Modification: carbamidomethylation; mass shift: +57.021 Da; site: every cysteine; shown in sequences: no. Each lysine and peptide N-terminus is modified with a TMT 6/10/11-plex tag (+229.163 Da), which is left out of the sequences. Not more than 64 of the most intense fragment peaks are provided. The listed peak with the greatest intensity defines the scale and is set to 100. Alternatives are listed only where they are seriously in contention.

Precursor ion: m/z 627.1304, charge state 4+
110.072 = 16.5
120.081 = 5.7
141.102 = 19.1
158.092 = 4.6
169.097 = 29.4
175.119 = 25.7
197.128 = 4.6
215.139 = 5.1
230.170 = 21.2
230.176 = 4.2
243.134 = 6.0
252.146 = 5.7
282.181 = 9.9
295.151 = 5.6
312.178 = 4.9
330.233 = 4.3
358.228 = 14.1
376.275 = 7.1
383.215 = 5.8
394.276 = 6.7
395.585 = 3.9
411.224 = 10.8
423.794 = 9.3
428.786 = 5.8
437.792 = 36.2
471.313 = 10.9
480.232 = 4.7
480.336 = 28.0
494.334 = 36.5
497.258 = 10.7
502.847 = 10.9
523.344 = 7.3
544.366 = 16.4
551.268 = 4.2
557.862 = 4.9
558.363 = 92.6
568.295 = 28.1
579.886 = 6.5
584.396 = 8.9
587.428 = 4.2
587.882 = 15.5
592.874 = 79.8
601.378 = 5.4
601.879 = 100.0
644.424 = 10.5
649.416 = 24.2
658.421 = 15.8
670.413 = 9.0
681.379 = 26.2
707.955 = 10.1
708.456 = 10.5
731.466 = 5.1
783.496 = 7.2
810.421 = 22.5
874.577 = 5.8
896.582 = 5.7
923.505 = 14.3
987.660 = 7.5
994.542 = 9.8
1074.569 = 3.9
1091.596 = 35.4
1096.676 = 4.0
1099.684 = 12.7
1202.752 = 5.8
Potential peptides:
#1 KISSIQSIVPALEIANAHR (very high)
Mods: only the fixed ones; Share of listed intensity explained: 78%; Cleavages seen: 17 of 18; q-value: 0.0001; Protein: 60 kDa heat shock protein, mitochondrial (HSPD1, P10809); Location: 250-268
Peak labels:
175.119 y1
312.178 y2
383.215 y3
497.258 y4
568.295 y5
681.379 y6
810.421 y7
923.505 y8
994.542 y9
1091.596 y10
587.428 b1
394.276 b3++
874.577 b4
437.792 b4++
987.660 b5
494.334 b5++
558.363 b6++
1202.752 b7
601.879 b7++
658.421 b8++
707.955 b9++
158.092 y1-NH3
295.151 y2-NH3
480.232 y4-NH3
551.268 y5-NH3
1074.569 y10-NH3
428.786 b4-H2O++
592.874 b7-H2O++
649.416 b8-H2O++
141.102 internal PA-CO
169.097 internal PA
197.128 internal VP
215.139 internal LE-CO
243.134 internal LE
282.181 internal PAL
411.224 internal PALE
110.072 imm. H
230.170 tag ion
708.456 b9++ M+1

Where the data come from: Taxon: Homo sapiens. Sample conditions: run type: fraction series; material: cells; fraction: 8. Enzyme used for proteolysis: trypsin. Recorded with HCD fragmentation (instrument: Q Exactive HF).